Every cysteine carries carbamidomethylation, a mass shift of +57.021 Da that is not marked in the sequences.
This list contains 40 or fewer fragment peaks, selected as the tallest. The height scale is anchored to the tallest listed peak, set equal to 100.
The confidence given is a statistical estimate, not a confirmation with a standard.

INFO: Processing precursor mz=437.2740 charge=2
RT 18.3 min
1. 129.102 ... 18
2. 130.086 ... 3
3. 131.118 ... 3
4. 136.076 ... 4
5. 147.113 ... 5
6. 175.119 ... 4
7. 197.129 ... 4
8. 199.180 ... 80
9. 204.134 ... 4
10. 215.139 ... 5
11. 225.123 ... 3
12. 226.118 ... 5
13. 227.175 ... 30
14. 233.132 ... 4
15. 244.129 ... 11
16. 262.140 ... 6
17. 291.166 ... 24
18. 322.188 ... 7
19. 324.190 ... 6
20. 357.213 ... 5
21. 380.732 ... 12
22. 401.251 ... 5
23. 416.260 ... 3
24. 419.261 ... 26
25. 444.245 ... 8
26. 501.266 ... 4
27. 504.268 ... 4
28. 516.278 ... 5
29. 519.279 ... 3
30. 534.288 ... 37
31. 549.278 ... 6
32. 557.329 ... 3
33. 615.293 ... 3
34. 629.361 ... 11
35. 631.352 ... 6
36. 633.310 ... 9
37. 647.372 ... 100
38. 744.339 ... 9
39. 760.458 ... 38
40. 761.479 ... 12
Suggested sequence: ILIDKSGK
Conf.: confident, 99%
Chemical formula: C39H72N10O12 | Bonds covered: 7 of 7 | Order not fixed by the main ion series: none
Peaks accounted for: {"129.102": "y1-H2O+", "130.086": "y1-NH3+", "147.113": "y1+", "199.180": "a2+", "204.134": "y2+", "227.175": "b2+", "244.129": "internal DK", "291.166": "y3+", "324.190": "y6++", "357.213": "internal IDK", "380.732": "y7++", "401.251": "y4-H2O+", "419.261": "y4+", "444.245": "internal IDKS", "516.278": "y5-H2O+", "534.288": "y5+", "629.361": "y6-H2O+", "647.372": "y6+", "760.458": "y7+"}

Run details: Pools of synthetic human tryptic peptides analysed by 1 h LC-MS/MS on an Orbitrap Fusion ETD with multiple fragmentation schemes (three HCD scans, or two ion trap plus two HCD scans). Sample details: run type: standard. Peptide fragmentation: HCD. Sample: chemically synthesised peptides.